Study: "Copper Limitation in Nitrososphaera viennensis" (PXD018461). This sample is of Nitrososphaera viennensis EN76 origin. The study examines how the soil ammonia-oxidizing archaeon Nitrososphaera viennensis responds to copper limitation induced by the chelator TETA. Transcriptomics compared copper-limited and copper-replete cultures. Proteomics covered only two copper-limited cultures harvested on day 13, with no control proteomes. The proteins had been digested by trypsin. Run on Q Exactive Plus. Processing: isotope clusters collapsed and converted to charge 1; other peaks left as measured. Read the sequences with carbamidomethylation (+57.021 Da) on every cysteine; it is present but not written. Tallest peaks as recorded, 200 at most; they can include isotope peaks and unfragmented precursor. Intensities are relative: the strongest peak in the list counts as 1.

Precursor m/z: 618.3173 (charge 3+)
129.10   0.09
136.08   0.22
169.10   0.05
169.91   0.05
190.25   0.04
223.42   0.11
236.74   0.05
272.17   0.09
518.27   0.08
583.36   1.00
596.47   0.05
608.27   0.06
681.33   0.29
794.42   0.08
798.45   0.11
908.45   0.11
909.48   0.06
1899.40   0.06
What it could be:
1. RFVDYINM(ox)SQPITPR | 99%
Modified residues: oxidation on M8; Molecular formula: C82H129N23O24S; Calculated monoisotopic mass: 1851.9302 Da; Share of listed intensity explained: 76%; Bond coverage: 7 of 14; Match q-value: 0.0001; Source protein: RNA-binding protein (NVIE_028470, A0A060HUK8); Protein positions: 34-48
Identified fragments:
  136.08 imm. Y
  272.17 y2
  518.27 b4
  583.36 y5
  681.33 b5
  794.42 b6
  798.45 y7
  908.45 b7